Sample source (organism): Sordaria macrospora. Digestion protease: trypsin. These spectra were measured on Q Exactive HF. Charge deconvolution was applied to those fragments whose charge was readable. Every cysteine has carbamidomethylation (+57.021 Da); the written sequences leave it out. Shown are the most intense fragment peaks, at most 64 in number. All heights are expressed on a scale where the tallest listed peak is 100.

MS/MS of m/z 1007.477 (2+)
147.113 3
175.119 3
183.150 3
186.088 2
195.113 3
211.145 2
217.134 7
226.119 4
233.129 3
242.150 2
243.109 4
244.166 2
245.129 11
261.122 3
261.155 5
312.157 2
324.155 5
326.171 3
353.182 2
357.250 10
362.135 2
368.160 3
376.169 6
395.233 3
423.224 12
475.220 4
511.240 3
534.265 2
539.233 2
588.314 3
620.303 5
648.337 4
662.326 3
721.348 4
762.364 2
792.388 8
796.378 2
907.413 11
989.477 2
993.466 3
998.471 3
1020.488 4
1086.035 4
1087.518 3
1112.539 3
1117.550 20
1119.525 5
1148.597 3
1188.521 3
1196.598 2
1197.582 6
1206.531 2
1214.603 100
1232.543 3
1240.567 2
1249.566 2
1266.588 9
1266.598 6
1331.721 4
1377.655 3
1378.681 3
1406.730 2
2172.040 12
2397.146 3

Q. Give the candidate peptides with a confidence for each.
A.
  NFPFMYPPLDATSNSAGGK (0.99)

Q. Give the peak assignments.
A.
m/z 147.113: y(1)
m/z 261.155: y(3)
m/z 620.303: y(7)
m/z 721.348: y(8)
m/z 792.388: y(9)
m/z 907.413: y(10)
m/z 1020.488: y(11)
m/z 1117.550: y(12)
m/z 1214.603: y(13)
m/z 1377.655: y(14)
m/z 1196.598: y(13)-H2O
m/z 1197.582: y(13)-NH3
m/z 998.471: precursor-H2O^2
m/z 183.150: int PL-CO
m/z 186.088: int AGG
m/z 195.113: int PP
m/z 211.145: int PL
m/z 217.134: int FP-CO
m/z 233.129: int YP-CO
m/z 245.129: int FP
m/z 261.122: int YP
m/z 326.171: int PLD
m/z 376.169: int PFM
m/z 423.224: int PPLD
m/z 539.233: int PFMY

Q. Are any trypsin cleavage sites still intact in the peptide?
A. No, none.

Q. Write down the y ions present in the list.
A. y1, y3, y7, y8, y9, y10, y11, y12, y13 and y14.